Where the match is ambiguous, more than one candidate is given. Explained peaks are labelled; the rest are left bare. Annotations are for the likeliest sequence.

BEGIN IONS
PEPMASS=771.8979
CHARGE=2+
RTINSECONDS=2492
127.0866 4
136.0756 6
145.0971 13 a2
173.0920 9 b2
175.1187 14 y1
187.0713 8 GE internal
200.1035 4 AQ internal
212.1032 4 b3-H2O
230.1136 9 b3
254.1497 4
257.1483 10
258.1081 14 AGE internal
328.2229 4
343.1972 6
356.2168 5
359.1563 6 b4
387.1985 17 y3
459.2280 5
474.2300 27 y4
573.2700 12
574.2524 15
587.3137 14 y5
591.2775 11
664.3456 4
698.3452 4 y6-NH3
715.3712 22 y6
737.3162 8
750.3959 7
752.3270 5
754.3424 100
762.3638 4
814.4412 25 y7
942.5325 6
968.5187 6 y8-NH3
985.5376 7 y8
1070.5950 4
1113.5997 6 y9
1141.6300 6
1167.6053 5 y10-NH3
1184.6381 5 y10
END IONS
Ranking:
1. TAGEAQK(carb)VQLSPDR: 0.90
Chemical formula: C63H107N21O24
Intensity explained: 49%
Backbone bonds with an ion: 11 of 13
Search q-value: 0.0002
Source protein: Beta-galactosidase (GCM10007049_29730, A0A918UUV2)
Residues: 665-678
Measured neutral mass: 1541.781 Da
Residues whose order the peaks leave open: T1-A2, P12-D13

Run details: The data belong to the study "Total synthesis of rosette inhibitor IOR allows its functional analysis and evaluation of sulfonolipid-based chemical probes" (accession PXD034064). The peptides come from proteins digested with trypsin.